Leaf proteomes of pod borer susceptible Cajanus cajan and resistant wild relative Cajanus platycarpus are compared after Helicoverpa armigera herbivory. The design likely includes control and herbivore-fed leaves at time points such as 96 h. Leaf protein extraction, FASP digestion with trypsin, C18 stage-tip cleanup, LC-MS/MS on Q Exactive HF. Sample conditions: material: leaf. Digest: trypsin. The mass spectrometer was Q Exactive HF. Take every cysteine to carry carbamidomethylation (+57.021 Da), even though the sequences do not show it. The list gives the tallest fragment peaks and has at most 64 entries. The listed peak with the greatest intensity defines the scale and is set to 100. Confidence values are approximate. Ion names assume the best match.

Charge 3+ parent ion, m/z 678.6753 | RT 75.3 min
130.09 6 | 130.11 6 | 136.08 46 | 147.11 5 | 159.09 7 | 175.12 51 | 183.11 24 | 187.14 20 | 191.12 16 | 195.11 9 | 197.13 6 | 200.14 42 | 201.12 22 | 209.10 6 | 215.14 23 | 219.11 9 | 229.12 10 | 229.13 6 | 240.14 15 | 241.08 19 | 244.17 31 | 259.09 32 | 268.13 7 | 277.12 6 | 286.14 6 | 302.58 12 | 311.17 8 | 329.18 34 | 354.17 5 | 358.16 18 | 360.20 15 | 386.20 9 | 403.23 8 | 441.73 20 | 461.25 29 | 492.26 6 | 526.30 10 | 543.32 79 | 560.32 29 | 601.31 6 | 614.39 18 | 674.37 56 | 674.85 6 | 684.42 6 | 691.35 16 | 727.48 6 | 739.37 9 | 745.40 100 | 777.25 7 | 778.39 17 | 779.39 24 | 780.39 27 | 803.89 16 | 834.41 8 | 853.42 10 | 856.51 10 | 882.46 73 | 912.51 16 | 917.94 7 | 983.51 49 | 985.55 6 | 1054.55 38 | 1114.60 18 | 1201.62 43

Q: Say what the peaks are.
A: [(175.12, "y1"), (543.32, "y5"), (674.37, "y6"), (745.40, "y7"), (882.46, "y8"), (441.73, "y8(2+)"), (983.51, "y9"), (492.26, "y9(2+)"), (1054.55, "y10"), (1201.62, "y11"), (601.31, "y11(2+)"), (674.85, "y12(2+)"), (739.37, "y13(2+)"), (803.89, "y14(2+)"), (853.42, "y15(2+)"), (917.94, "y16(2+)"), (200.14, "b2"), (329.18, "b3"), (229.13, "y2-NH3"), (526.30, "y5-NH3"), (183.11, "b2-NH3"), (311.17, "b3-H2O"), (201.12, "int. SI"), (209.10, "int. HA"), (229.12, "int. EV"), (241.08, "int. EE-H2O"), (259.09, "int. EE"), (277.12, "int. EF"), (358.16, "int. EVE")]

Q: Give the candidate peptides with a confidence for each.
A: AKEVEEFFATHAMPSIAR
Reliability: 0.99
Could also be: none in contention
Likely also present: AFNPTQAEETYSMVTANR [z=3] - b2 219.11, y3 360.20, y4 461.25, y5 560.32, y6 691.35, y7 778.39